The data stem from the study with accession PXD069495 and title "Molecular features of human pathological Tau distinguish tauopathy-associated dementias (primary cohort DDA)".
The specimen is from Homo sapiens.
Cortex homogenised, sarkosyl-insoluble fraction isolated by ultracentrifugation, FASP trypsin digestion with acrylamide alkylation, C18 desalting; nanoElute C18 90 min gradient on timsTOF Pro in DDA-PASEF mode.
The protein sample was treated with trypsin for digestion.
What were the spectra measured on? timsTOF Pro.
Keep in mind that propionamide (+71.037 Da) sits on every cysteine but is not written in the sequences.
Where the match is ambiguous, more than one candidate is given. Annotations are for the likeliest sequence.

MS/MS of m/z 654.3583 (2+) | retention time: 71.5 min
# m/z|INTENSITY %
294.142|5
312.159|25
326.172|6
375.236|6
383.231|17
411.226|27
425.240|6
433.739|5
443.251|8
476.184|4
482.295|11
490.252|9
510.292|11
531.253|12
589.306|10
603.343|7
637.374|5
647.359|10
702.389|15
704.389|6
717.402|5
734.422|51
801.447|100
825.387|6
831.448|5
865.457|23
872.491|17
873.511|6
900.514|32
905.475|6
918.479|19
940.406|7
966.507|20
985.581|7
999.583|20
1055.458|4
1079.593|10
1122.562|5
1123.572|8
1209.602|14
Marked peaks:
425.240	b4-H2O
443.251	b4
637.374	y5
717.402	y6-NH3
734.422	y6
865.457	y7
966.507	y8
1079.593	y9
Rank 1: VELTMPYSVIR [0.99]
Formula: C59H98N14O17S; Calculated monoisotopic mass: 1306.6955 Da; Precursor error: +5.0 ppm; Share of listed intensity explained: 22%; Bonds covered: 5 of 10; Precursor neutral mass: 1306.702 Da; Peptide ends: one end was not made by the enzyme